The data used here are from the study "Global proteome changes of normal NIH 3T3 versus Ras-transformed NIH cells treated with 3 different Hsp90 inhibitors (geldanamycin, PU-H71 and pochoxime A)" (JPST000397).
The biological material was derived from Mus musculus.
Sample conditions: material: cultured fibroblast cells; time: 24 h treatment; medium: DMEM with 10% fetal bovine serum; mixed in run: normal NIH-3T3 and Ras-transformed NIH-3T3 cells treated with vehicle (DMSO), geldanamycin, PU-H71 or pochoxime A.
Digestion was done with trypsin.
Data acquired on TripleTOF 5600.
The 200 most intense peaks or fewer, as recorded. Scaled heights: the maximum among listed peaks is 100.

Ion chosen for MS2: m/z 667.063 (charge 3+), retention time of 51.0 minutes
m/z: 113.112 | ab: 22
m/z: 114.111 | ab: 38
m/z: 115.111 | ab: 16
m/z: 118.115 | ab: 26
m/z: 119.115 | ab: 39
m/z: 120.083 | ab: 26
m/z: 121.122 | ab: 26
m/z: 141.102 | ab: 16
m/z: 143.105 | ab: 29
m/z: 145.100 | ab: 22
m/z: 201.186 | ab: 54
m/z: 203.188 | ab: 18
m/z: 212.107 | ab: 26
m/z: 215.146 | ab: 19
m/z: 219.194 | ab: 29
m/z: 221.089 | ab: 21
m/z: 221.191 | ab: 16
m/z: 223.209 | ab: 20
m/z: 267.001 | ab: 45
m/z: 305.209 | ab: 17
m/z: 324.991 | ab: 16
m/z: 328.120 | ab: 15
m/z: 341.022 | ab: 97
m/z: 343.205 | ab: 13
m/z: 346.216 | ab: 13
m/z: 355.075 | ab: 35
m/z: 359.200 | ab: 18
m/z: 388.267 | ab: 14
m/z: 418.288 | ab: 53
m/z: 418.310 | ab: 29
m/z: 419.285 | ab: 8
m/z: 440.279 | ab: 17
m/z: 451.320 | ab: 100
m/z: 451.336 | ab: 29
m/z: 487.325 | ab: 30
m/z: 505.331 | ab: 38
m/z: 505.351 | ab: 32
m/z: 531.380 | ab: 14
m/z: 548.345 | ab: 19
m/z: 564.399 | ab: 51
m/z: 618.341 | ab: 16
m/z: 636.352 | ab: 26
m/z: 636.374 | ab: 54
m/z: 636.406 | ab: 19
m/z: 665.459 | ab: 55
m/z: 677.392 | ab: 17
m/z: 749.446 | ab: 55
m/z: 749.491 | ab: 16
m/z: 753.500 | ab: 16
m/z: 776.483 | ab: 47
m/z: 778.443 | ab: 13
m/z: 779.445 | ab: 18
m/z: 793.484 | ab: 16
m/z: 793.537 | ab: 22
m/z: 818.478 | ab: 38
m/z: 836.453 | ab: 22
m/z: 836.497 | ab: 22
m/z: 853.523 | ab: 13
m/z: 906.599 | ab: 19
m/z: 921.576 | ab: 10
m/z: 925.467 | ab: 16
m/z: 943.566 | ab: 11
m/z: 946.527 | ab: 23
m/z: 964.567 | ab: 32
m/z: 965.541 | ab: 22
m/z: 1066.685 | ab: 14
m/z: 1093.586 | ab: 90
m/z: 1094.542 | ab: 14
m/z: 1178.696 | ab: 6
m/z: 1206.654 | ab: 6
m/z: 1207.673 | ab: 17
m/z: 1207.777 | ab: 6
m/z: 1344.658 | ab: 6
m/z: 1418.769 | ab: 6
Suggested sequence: [+304.2054]-LSMLSQEIQTLK[+304.2054]
Reliability: 99%
Not ruled out: none close
Calculated monoisotopic mass: 1998.1645 Da; From protein: Fasciculation and elongation protein zeta-2 (Fez2, Q6TYB5); Residues: 186-197; Organism: Mus musculus; Stretches of unproven order: L1-S2
Peak labels:
451.32,y1
564.40,y2
665.46,y3
906.60,y5
505.33,b2
636.37,b3
749.45,b4
836.50,b5
964.57,b6
1093.59,b7
1206.65,b8
776.48,y4-NH3
487.33,b2-H2O
818.48,b5-H2O
946.53,b6-H2O
1418.77,b10-NH3
113.11,reporter
114.11,reporter
115.11,reporter
118.12,reporter
119.12,reporter
121.12,reporter